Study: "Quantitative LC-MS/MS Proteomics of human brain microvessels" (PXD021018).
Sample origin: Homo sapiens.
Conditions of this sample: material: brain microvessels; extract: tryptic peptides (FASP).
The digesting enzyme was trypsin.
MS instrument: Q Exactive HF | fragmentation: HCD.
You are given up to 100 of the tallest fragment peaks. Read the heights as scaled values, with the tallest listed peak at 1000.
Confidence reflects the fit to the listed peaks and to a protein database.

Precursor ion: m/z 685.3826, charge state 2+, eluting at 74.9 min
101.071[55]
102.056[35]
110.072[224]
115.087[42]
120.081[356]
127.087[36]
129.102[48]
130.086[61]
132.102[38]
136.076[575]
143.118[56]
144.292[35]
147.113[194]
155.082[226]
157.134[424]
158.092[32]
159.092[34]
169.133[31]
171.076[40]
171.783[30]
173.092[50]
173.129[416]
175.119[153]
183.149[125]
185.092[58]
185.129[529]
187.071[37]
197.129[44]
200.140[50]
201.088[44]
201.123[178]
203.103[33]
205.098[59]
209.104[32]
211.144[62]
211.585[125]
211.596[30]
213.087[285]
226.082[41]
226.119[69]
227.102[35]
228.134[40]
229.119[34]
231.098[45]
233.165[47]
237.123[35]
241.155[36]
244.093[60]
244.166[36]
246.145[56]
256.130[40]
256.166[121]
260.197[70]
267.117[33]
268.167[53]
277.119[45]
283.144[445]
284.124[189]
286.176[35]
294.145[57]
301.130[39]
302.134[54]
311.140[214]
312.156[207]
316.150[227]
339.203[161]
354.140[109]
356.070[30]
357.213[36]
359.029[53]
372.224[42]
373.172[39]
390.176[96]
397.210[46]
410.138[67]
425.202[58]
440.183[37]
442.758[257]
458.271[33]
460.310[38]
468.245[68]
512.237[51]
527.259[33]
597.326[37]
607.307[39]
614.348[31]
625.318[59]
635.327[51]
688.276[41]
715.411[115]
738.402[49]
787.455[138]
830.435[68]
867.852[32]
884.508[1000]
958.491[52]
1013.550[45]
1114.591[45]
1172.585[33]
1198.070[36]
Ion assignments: 147.113 [y1], 260.197 [y2], 460.310 [y4], 787.455 [y7], 884.508 [y8], 442.758 [y8^2], 1013.550 [y9], 1114.591 [y10], 185.129 [b2], 256.166 [b3], 357.213 [b4], 129.102 [y1-H2O], 130.086 [y1-NH3], 339.203 [b4-H2O], 468.245 [b5-H2O], 157.134 [a2], 268.167 [int LAT-H2O], 284.124 [int ATE-H2O], 286.176 [int LAT], 302.134 [int ATE], 425.202 [int TEPP], 512.237 [int PPTES], 625.318 [int PPTESL], 102.056 [imm E]
Possible identities:
* ALATEPPTESLLK | firm, 99%
PTMs: none
Chemical formula: C61H104N14O21
Intensity explained: 36%
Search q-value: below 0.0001
Protein: Plasma membrane calcium-transporting ATPase 4 (ATP2B4, P23634)
Position in protein: 889-901
Species: Homo sapiens
Specificity: one end was not made by the enzyme
Residues whose order the peaks leave open: A1-L2, P7-E9, S10-L11